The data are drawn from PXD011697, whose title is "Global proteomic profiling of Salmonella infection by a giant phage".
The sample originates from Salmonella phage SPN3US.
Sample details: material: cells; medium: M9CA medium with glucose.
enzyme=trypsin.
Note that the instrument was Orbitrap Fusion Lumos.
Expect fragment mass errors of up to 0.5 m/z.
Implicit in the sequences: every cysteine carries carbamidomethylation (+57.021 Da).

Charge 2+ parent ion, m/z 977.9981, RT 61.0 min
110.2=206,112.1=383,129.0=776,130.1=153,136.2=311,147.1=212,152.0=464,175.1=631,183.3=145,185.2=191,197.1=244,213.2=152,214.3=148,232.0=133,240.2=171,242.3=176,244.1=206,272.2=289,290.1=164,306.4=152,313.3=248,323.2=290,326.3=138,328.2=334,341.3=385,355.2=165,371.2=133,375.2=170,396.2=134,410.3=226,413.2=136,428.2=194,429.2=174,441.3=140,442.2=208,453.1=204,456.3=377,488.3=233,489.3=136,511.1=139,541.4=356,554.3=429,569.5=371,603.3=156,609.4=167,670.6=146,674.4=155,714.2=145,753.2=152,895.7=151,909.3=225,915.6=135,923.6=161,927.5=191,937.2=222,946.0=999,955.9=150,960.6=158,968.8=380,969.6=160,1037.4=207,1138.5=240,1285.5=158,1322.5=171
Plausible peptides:
1. KLVDITM[Oxidation]TQNQITYDR	0.99
Mods: oxidation on M7
Molecular formula: C83H139N23O29S
Precursor error: -0.7 ppm
Bond coverage: 12 of 15
Precursor neutral mass: 1953.982 Da
Peak assignments: imm Y 136.2, y1 175.1, b2 242.3, y2-H2O 272.2, y2 290.1, a3 313.3, b3-H2O 323.2, b3 341.3, a4 428.2, y3 453.1, b4 456.3, a5 541.4, y4 554.3, b5 569.5, b6 670.6, y7 909.3, parent-H2O(2+) 968.8, y8 1037.4, y9 1138.5, y10 1285.5